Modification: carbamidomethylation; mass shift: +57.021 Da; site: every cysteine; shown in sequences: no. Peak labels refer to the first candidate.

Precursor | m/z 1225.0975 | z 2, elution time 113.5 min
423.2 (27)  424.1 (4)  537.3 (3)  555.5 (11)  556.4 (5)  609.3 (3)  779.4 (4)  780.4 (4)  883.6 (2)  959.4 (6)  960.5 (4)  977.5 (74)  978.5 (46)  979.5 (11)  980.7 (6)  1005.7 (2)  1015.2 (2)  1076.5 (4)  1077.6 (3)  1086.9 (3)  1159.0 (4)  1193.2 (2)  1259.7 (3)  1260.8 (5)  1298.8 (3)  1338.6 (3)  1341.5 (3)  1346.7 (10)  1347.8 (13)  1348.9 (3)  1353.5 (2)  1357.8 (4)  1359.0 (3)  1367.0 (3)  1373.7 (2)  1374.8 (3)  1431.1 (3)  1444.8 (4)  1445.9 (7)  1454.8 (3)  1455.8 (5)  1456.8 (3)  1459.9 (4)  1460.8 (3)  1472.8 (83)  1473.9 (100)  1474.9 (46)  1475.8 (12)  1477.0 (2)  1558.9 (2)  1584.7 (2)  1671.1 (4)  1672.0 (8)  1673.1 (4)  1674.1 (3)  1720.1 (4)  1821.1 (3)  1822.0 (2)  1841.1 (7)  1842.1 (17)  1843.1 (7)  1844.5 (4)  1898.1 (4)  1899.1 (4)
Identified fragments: [(1472.8, "b14"), (977.5, "y9"), (978.5, "y9 M+1"), (423.2, "y3"), (1346.7, "y12"), (1841.1, "b18"), (959.4, "y9-H2O"), (1455.8, "b14-NH3"), (424.1, "y3 M+1"), (1444.8, "a14"), (1076.5, "y10"), (1898.1, "b19"), (1899.1, "b19 M+1"), (1459.9, "y13"), (779.4, "y7"), (1460.8, "y13 M+1"), (609.3, "y5"), (1077.6, "y10 M+1"), (1454.8, "b14-H2O"), (1259.7, "b12"), (1456.8, "b14-NH3 M+1"), (1373.7, "b13"), (1558.9, "y14")]
Peptide: DSIGGTVTCVIRNVPTGLGEPCF
Certainty: very strong, 99%
PTMs: only the fixed ones
Chemical formula: C104H169N29O35S2
Theoretical neutral mass: 2448.1777 Da
Share of listed intensity explained: 48%
Bonds covered: 10 of 22
Precursor neutral mass: 2448.180 Da
Order not fixed by the main ion series: D1-C9, P15-T16, G17-L18, P21-F23

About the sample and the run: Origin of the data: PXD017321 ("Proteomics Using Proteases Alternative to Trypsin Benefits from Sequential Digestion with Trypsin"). Material from Schizosaccharomyces pombe OY26 was analysed. Fragment spectra were generated by CID and measured on LTQ Orbitrap Elite. Fragment m/z values are accurate only to about 0.5.